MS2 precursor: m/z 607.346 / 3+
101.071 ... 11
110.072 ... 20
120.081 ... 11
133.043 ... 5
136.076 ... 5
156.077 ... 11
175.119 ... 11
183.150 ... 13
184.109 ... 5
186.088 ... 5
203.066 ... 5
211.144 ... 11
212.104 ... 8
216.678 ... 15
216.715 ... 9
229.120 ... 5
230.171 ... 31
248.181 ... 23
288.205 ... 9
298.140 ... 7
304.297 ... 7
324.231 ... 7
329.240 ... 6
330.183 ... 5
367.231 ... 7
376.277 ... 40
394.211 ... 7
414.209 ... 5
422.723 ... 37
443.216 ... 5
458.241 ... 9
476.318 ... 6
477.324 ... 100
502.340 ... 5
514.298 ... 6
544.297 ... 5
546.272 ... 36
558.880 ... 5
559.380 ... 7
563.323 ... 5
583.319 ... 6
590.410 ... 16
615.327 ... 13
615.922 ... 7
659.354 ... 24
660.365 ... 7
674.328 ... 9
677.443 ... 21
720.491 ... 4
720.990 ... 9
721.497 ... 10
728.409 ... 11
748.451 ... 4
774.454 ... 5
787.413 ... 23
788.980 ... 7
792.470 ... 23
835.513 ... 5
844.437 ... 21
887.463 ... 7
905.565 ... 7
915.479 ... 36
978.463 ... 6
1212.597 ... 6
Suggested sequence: [TMT6plex]-NSDIQGALDSITK[TMT6plex] (very high)
Mods: a TMT 6/10/11-plex tag on the N-terminus and a TMT 6/10/11-plex tag on K13
Chemical formula: C72[13C]8H136N18[15N]2O27
Calculated mass: 1819.0093 Da
Bonds covered: 10 of 12
Protein match: Laminin subunit beta-1 (Lamb1, A0A8I5ZQ25)
Observed mass: 1819.016 Da
Fragment ions:
y2 477.324
y1 376.277
b3 546.272
b7 915.479
cleaved tag 230.171
b4 659.354
y5 792.470
b5 787.413
y4 677.443
b6 844.437
y3 590.410
imm. Q 101.071
y6 905.565
b10-H2O 1212.597
QG internal 186.088
DI internal 229.120
SD internal 203.066
y5-H2O 774.454

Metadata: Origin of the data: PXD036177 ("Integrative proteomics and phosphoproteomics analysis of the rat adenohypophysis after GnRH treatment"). The sample comes from Rattus norvegicus. Sample conditions: material: adenohypophysis; multiplexed conditions: negative control and GnRH (gonadorelin) treated. The sample was digested using trypsin. Peptides were fragmented with HCD and the spectra were recorded on Q Exactive HF.